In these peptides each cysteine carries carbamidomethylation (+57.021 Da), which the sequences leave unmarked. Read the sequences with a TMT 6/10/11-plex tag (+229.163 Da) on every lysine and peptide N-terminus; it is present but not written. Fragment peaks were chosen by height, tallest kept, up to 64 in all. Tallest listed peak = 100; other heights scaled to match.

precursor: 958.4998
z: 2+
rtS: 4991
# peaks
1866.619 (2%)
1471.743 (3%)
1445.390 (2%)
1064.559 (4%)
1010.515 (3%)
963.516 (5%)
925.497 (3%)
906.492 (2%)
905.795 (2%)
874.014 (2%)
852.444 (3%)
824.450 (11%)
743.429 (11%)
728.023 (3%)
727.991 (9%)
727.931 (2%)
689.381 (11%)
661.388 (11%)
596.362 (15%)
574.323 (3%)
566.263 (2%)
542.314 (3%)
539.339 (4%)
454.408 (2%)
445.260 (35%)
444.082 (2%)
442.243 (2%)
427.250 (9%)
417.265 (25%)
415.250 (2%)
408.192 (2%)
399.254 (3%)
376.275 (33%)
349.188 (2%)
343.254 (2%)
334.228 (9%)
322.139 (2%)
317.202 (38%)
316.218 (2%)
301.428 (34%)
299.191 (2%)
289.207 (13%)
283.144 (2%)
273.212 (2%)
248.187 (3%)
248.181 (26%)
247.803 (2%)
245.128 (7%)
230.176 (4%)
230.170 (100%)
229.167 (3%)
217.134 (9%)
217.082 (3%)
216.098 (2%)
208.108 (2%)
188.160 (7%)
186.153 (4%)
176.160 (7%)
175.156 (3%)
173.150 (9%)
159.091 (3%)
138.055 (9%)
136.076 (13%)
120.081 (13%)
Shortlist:
1) SQPFYTGYFGYK (99%)
Calculated mass: 1914.9922 Da | Error: -3.7 ppm | Protein match: TNF receptor-associated factor 3 (Traf3, Q60803) | Measured neutral mass: 1914.985 Da | Order taken from the database: none
Peak annotations: 120.081 [Imm-F], 136.076 [Imm-Y], 217.134 [PF-CO internal], 230.170 [tag ion], 245.128 [PF internal], 289.207 [a(1)], 317.202 [b(1)], 322.139 [YTG internal], 376.275 [y(1)], 408.192 [PFY internal], 417.265 [a(2)], 427.250 [b(2)-H2O], 445.260 [b(2)], 539.339 [y(2)], 542.314 [b(3)], 566.263 [PFYTG internal], 596.362 [y(3)], 661.388 [a(4)], 689.381 [b(4)], 743.429 [y(4)], 824.450 [a(5)], 852.444 [b(5)], 906.492 [y(5)], 963.516 [y(6)], 1010.515 [b(7)], 1064.559 [y(7)], 1471.743 [y(10)]

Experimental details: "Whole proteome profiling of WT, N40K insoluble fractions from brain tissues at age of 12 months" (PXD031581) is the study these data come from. Material from Mus musculus was analysed. The sample: run type: fraction series; material: hippocampus; time: 12 months of age; extract: RIPA-insoluble fraction (8 M urea, 2% SDS); tmt mix: wild type and N40K transgenic; fraction: 30. The digestion used trypsin. How were the spectra acquired? On Q Exactive HF, using HCD.